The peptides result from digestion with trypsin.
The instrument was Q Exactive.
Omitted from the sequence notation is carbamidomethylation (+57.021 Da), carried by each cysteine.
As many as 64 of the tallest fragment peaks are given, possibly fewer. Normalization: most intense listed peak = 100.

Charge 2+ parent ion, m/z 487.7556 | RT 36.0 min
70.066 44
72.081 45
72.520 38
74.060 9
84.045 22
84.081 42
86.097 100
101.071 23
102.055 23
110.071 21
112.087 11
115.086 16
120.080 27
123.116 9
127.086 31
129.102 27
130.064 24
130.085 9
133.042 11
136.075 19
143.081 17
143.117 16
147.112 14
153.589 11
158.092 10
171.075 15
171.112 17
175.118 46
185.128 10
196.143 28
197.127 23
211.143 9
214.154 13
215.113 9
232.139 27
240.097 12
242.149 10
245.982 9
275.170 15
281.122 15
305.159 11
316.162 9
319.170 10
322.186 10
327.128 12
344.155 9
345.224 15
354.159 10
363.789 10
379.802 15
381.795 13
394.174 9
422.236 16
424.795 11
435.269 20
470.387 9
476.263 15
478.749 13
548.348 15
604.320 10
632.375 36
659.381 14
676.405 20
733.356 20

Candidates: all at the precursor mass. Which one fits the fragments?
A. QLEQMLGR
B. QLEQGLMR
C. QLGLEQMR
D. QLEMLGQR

Candidate A: QLEQMLGR.

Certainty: 99%
Marked peaks:
E-H2O immonium	84.045
L/I immonium	86.097
a1	101.071
E immonium	102.055
R-NH3 immonium	112.087
y1-NH3	158.092
y1	175.118
a2	214.154
y2-NH3	215.113
y2	232.139
b2	242.149
y3	345.224
y4	476.263
p-H2O^2	478.749
y5	604.320
y6	733.356